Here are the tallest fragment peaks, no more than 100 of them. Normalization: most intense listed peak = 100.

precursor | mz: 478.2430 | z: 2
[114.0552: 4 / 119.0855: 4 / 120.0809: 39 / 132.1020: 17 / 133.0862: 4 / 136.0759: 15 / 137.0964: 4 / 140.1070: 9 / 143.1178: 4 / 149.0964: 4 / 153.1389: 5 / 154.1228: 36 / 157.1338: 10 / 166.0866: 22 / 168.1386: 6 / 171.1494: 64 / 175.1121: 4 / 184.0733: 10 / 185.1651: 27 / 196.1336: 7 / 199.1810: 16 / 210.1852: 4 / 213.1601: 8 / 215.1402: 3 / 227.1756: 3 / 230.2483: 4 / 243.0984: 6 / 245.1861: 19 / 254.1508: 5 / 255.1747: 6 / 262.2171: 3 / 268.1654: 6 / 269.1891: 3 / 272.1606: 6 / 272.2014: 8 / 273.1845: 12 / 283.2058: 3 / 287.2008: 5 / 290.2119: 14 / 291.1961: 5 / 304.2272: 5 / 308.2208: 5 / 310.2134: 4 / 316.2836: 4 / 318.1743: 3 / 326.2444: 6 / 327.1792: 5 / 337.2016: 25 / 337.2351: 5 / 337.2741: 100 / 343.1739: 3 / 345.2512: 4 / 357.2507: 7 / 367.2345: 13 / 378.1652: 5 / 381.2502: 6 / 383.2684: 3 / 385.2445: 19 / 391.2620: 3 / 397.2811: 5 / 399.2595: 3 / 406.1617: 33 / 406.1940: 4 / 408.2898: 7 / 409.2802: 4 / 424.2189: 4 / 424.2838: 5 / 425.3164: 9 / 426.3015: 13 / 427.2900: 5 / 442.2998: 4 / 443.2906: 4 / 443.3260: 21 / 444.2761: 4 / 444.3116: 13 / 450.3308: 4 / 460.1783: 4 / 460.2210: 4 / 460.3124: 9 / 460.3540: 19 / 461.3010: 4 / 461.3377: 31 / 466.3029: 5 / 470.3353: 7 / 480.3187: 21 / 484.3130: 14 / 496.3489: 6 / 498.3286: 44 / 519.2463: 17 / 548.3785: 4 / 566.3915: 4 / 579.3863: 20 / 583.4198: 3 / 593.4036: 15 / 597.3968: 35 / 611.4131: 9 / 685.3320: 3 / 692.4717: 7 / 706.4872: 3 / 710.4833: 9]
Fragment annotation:
mz,ion
166.09,y1 +F
114.06,b1 +[+42.0106]-A
243.10,b2 +E
406.16,b3 +Y
519.25,b4 +L
378.17,a3
120.08,imm(F)
136.08,imm(Y)
Proposed sequence: [+42.0106]-AEYLASIF (confidence 65%); [+42.0106]-AEYLASLF (confidence 20%)

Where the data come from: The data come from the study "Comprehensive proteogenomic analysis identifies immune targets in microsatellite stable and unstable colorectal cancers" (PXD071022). Derived from Homo sapiens. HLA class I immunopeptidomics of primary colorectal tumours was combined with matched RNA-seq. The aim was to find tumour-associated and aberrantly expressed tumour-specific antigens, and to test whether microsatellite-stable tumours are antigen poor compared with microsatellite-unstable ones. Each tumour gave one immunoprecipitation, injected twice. Sample details: material: primary tumor tissue (large intestine); clinical group: colorectal adenocarcinoma; extract: HLA class I peptides (W6/32 immunoprecipitation). No protease step here; the peptides were measured undigested. Data were collected on Orbitrap Ascend.